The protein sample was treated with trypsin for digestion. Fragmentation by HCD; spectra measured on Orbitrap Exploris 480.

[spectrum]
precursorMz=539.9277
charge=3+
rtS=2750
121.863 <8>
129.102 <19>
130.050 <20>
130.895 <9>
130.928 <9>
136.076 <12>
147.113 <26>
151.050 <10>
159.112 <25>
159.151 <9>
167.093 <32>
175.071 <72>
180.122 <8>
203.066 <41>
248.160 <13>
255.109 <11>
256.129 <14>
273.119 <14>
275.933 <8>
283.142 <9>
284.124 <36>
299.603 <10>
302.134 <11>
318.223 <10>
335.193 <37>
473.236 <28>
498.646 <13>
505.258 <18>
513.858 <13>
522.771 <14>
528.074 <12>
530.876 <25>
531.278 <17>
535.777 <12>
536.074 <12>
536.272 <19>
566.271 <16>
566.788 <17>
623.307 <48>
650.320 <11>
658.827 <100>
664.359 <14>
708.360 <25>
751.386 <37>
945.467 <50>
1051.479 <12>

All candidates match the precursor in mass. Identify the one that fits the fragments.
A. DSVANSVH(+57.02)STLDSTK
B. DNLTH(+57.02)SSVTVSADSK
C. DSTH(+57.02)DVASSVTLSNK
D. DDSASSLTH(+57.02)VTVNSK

Option A.

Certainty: 90%
Interpreted peaks:
y12^2	658.827
a2	175.071
y8	945.467
y11^2	623.307
b2	203.066
y3	335.193
y7	751.386
b3-H2O	284.124
y8^2	473.236
y1	147.113
y13^2	708.360
y1-H2O	129.102
y9^2	522.771
internal ANS	273.119
y2	248.160
y12-NH3^2	650.320
b3	302.134
internal ANS-H2O	255.109